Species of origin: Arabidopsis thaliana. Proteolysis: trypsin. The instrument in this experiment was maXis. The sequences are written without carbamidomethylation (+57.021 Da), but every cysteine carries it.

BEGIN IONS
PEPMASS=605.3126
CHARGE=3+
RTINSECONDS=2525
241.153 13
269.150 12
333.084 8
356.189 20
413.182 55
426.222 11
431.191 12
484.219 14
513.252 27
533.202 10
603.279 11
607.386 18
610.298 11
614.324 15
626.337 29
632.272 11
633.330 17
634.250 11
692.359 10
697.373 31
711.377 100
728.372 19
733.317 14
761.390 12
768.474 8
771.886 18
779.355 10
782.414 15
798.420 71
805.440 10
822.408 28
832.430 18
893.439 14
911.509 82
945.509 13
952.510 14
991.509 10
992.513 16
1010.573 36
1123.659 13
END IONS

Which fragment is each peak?
y3 +HNR 426.222
y4 +S 513.252
y5 +L 626.337
y6 +A 697.373
y7 +T 798.420
y8 +I 911.509
y9 +V 1010.573
y10 +L 1123.659
y13²⁺ +GDC 728.372
y14²⁺ +S 771.886
y15²⁺ +T 822.408
int(GDC) 333.084

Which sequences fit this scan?
AVTSGDCLVITALSHNR - 99%

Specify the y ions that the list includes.
y3, y4, y5, y6, y7, y8, y9, y10, y13, y14 and y15.

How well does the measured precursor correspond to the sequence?
Calculated m/z 605.3124 implies an error of +0.4 ppm.

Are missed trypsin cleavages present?
None were missed.

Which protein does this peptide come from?
Ribonuclease TUDOR 1 (TSN1, Q8VZG7), residues 16 to 32 (shared; other genes: 2).